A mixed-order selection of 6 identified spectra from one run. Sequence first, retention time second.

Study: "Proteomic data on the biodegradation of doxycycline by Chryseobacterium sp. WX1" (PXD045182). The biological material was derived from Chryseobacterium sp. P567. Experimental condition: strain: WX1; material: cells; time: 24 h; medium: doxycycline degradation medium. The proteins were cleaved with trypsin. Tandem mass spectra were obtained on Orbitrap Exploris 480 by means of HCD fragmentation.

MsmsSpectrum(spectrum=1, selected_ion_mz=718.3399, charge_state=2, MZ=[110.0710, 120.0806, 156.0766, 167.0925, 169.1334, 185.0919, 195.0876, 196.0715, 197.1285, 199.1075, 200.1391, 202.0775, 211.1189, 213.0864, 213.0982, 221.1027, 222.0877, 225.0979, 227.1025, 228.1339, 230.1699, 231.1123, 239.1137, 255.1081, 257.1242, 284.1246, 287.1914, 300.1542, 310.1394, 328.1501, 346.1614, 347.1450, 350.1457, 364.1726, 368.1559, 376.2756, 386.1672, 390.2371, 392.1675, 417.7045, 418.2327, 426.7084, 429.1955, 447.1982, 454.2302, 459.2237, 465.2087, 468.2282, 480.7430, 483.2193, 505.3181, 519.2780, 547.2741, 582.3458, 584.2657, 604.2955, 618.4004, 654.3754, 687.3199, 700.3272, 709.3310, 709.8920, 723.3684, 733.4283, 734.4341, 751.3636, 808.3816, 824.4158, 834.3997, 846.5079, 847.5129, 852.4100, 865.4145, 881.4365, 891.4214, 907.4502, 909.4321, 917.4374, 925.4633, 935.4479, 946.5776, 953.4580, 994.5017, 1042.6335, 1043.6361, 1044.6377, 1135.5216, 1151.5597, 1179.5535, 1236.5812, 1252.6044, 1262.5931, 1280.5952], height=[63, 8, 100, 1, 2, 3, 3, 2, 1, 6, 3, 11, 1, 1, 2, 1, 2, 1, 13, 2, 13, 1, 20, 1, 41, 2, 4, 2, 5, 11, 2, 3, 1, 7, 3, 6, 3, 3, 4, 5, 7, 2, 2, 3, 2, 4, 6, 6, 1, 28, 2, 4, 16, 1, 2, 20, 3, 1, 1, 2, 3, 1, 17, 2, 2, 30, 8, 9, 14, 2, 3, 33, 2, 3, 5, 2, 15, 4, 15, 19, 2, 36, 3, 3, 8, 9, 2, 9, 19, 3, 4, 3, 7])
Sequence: [TMT6plex]-GMEGFTTPETH
P(correct): 99%
Peak identities:
110.0710,imm H
120.0806,imm F
156.0766,y1
199.1075,int(TP)
227.1025,int(PE)
230.1699,tag ion
239.1137,y2-18
257.1242,y2
287.1914,b1
300.1542,int(TTP)
310.1394,int(TPE-18)
328.1501,int(TPE)
368.1559,y3-18
386.1672,y3
390.2371,a2
418.2327,b2
429.1955,int(TTPE)
465.2087,y4-18
483.2193,y4
519.2780,a3
547.2741,b3
584.2657,y5
604.2955,b4
709.3310,parent-18^2
723.3684,a5
751.3636,b5
824.4158,a6
834.3997,b6-18
852.4100,b6
925.4633,a7
935.4479,b7-18
953.4580,b7
1151.5597,a9
1179.5535,b9
1252.6044,a10
1262.5931,b10-18
1280.5952,b10
RT (min): 24.7

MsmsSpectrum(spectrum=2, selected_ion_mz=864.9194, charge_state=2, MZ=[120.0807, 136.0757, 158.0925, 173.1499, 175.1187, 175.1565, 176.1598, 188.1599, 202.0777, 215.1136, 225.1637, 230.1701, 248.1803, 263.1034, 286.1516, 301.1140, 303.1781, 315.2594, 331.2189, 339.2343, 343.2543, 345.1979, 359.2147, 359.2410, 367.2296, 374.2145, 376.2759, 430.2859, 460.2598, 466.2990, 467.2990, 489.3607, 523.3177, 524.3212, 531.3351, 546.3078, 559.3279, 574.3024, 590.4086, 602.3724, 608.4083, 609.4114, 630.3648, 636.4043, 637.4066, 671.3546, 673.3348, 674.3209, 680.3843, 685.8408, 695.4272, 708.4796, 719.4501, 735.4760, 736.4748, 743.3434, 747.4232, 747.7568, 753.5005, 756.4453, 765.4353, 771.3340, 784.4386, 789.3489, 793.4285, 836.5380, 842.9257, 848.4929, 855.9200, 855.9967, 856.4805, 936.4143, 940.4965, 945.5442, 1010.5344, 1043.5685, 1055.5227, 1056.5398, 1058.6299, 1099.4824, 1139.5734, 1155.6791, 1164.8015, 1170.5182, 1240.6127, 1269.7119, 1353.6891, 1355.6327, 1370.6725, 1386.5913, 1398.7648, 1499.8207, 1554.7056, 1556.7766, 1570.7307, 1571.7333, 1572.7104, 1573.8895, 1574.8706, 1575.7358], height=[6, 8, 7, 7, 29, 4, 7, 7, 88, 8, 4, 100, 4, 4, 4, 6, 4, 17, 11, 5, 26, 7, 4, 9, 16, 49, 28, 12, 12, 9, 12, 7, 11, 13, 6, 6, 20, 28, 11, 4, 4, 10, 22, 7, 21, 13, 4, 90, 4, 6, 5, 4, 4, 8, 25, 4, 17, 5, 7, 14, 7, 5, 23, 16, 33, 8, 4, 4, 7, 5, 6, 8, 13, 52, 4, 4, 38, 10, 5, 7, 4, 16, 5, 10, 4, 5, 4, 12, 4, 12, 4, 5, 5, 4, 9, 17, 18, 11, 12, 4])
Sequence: [TMT6plex]-LSEAYFN[Deamidated]ANDAAGR
P(correct): 99%
Peak identities:
120.0807,imm F
136.0757,imm Y
158.0925,y1-17
175.1187,y1
215.1136,y2-17
230.1701,tag ion
286.1516,y3-17
301.1140,int(N[Deamidated]AN)
303.1781,y3
315.2594,a1
343.2543,b1
374.2145,y4
430.2859,b2
531.3351,a3
559.3279,b3
602.3724,a4
630.3648,b4
674.3209,y7
765.4353,a5
771.3340,y8-18
789.3489,y8
793.4285,b5
855.9200,parent-18^2
936.4143,y9
940.4965,b6
1055.5227,b7
1099.4824,y10
1170.5182,y11
1240.6127,b9
1355.6327,b10
1386.5913,y13
RT (min): 29.4

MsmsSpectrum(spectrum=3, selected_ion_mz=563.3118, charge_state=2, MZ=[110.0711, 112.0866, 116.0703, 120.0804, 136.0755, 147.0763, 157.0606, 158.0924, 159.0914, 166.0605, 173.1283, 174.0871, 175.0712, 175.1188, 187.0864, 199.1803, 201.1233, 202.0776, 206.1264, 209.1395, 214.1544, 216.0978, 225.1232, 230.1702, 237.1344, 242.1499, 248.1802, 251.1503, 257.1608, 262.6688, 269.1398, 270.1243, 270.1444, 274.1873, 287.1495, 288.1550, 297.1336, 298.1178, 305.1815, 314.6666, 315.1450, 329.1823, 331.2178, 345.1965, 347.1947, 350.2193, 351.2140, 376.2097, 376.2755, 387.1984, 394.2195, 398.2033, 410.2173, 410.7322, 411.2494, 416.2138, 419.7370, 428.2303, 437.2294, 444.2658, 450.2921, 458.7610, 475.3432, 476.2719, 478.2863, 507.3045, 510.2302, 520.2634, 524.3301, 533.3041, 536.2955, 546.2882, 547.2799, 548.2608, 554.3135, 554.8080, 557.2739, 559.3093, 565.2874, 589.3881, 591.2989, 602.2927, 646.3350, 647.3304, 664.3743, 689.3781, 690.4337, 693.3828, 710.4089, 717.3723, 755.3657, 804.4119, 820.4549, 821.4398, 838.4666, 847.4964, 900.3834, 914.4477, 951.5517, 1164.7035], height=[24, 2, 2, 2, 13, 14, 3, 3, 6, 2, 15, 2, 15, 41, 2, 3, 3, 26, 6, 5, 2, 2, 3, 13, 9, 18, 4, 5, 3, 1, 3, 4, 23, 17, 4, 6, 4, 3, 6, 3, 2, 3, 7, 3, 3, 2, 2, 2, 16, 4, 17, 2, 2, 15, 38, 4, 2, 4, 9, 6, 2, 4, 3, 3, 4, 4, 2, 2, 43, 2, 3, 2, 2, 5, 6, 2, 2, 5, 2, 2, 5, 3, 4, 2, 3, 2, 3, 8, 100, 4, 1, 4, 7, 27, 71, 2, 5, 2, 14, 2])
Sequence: SSIQWIHVR
P(correct): 99%
Peak identities:
110.0711,imm H
112.0866,imm R-17
147.0763,a2
157.0606,b2-18
158.0924,y1-17
159.0914,imm W
173.1283,int(SI-28)
175.0712,b2
175.1188,y1
201.1233,int(SI)
209.1395,int(HV-28)
214.1544,int(IQ-28)
237.1344,int(HV)
242.1499,int(IQ)
251.1503,int(IH)
257.1608,y2-17
262.6688,y4^2
270.1444,b3-18
274.1873,y2
287.1495,int(QW-28)
288.1550,b3
315.1450,int(QW)
329.1823,int(SIQ)
347.1947,y5-17^2
350.2193,int(IHV)
394.2195,y3-17
398.2033,b4-18
411.2494,y3
416.2138,b4
419.7370,y6^2
428.2303,int(IQW)
437.2294,int(WIH)
507.3045,y4-17
524.3301,y4
536.2955,int(WIHV)
565.2874,int(QWIH)
602.2927,b5
693.3828,y5-17
710.4089,y5
821.4398,y6-17
838.4666,y6
951.5517,y7
RT (min): 24.2

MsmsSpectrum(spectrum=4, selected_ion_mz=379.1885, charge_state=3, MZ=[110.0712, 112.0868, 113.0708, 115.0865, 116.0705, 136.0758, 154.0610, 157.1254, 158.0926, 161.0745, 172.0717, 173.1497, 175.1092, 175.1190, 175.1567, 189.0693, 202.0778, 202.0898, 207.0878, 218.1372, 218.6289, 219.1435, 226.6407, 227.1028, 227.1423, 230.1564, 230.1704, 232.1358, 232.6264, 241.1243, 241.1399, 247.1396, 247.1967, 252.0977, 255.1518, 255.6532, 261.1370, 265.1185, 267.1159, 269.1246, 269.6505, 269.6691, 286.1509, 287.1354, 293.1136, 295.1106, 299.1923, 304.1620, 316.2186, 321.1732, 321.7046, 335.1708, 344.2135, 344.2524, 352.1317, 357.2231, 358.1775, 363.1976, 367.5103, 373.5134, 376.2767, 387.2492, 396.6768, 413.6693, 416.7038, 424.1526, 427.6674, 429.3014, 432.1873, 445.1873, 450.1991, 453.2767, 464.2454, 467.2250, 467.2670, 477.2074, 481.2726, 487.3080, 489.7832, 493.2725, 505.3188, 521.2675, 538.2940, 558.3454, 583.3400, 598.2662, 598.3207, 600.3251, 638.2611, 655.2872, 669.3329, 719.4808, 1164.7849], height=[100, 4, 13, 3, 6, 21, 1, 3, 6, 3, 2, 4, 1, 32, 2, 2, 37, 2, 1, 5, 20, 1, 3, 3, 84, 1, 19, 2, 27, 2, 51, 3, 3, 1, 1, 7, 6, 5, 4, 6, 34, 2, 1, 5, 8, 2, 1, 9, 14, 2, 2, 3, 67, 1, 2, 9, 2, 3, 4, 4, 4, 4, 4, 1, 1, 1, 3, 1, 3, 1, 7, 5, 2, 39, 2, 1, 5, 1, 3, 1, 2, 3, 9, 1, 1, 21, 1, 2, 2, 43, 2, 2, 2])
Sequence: [TMT6plex]-NHGMYER
P(correct): 99%
Peak identities:
110.0712,imm H
112.0868,imm R-17
136.0758,imm Y
158.0926,y1-17
161.0745,int(GM-28)
175.1190,y1
189.0693,int(GM)
230.1704,tag ion
232.1358,b2-18^2
232.6264,b2-17^2
241.1399,b2^2
261.1370,b3-17^2
265.1185,int(YE-28)
267.1159,int(MY-28)
269.6505,b3^2
286.1509,y2-18
287.1354,y2-17
293.1136,int(YE)
295.1106,int(MY)
304.1620,y2
316.2186,a1
335.1708,b4^2
344.2135,b1
352.1317,int(GMY)
373.5134,parent-17^3
396.6768,y6^2
416.7038,b5^2
424.1526,int(MYE)
450.1991,y3-17
453.2767,a2
464.2454,b2-17
467.2250,y3
481.2726,b2
521.2675,b3-17
538.2940,b3
598.2662,y4
638.2611,y5-17
655.2872,y5
669.3329,b4
RT (min): 8.9

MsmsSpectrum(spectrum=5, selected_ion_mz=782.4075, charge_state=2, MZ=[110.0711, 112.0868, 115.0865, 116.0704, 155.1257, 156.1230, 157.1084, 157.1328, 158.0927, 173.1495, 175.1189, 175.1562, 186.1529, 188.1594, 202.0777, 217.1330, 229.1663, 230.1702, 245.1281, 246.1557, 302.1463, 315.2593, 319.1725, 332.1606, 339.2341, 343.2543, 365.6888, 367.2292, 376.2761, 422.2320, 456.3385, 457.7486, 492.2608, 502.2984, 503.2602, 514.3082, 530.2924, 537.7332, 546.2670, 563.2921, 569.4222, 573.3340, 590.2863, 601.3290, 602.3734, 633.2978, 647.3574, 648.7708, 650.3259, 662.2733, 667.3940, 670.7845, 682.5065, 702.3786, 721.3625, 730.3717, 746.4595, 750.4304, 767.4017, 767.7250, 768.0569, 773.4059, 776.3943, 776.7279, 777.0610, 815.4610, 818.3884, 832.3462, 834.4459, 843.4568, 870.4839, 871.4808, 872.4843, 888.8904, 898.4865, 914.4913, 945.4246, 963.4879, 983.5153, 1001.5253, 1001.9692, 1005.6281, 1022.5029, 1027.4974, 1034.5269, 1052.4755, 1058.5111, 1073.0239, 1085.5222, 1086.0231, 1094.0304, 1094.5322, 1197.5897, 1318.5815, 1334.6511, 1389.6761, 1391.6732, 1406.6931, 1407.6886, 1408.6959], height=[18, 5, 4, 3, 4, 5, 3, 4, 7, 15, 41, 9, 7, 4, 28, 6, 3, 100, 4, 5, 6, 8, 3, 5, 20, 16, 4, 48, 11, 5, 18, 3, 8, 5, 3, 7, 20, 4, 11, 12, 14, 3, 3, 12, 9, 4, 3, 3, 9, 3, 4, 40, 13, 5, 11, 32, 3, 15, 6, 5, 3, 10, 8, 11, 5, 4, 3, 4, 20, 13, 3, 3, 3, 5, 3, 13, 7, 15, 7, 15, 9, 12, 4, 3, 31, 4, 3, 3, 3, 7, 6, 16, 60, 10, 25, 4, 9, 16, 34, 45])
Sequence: [TMT6plex]-HYAEIASPFSGR
P(correct): 99%
Peak identities:
110.0711,imm H
112.0868,imm R-17
157.1084,y1-18
158.0927,y1-17
175.1189,y1
217.1330,int(PF-28)
230.1702,tag ion
245.1281,int(PF)
302.1463,y3-17
319.1725,y3
332.1606,int(SPF)
339.2341,a1
367.2292,b1
457.7486,b6^2
492.2608,b7-18^2
502.2984,a2
530.2924,b2
546.2670,y5-17
563.2921,y5
573.3340,a3
601.3290,b3
633.2978,y6-17
650.3259,y6
702.3786,a4
721.3625,y7
730.3717,b4
773.4059,parent-18^2
815.4610,a5
834.4459,y8
843.4568,b5
914.4913,b6
963.4879,y9
983.5153,b7-18
1001.5253,b7
1034.5269,y10
1197.5897,y11
RT (min): 25.6

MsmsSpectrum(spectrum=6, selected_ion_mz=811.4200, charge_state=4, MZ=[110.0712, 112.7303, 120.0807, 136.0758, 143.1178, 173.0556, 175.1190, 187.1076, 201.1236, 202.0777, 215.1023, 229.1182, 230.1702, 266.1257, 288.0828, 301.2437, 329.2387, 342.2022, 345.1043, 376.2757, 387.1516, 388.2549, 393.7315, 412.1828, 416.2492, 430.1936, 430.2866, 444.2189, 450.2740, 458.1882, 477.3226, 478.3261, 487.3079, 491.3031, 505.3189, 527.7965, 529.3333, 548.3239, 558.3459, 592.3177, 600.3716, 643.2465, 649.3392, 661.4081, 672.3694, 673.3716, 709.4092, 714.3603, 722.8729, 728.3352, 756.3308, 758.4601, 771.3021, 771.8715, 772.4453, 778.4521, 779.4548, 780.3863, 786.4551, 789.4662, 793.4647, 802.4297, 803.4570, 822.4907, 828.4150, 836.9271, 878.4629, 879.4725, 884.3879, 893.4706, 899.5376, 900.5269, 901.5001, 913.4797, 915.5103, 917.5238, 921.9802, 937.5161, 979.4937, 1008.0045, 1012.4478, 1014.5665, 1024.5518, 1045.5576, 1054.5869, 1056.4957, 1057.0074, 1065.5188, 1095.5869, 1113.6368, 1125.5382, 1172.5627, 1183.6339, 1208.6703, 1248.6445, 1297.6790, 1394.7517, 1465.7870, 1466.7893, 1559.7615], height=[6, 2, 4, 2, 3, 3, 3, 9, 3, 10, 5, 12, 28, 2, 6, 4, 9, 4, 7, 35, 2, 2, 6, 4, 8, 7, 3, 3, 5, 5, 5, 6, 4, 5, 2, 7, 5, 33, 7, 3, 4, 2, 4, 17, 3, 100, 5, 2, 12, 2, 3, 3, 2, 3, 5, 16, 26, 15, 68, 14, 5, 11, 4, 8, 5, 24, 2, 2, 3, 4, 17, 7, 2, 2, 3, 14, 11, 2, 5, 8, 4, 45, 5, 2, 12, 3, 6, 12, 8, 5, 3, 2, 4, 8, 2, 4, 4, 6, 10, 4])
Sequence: [TMT6plex]-VTGADIIDVN[Deamidated]GDGIIDFNEHQQIGDK[TMT6plex]
P(correct): 98%
Peak identities:
110.0712,imm H
120.0807,imm F
173.0556,int(N[Deamidated]G)
187.1076,int(DV-28)
201.1236,int(DI-28)
215.1023,int(DV)
229.1182,int(DI)
230.1702,tag ion
266.1257,int(HQ)
288.0828,int(N[Deamidated]GD)
301.2437,a1
329.2387,b1
342.2022,int(DII)
345.1043,int(N[Deamidated]GDG)
376.2757,y1
387.1516,int(DVN[Deamidated]G)
430.2866,b2
487.3079,b3
491.3031,y2
527.7965,y7^2
548.3239,y3
558.3459,b4
592.3177,y8^2
649.3392,y9^2
661.4081,y4
673.3716,b5
714.3603,y10-17^2
722.8729,y10^2
758.4601,a6
771.8715,y11-17^2
772.4453,y5-17
780.3863,y11^2
786.4551,b6
789.4662,y5
828.4150,y12-17^2
836.9271,y12^2
893.4706,y13^2
899.5376,b7
917.5238,y6
921.9802,y14^2
979.4937,y15^2
1008.0045,y16^2
1014.5665,b8
1054.5869,y7
1057.0074,y17-17^2
1065.5188,y17^2
1113.6368,b9
1172.5627,y19^2
1183.6339,y8
1297.6790,y9
1559.7615,y11
RT (min): 39.8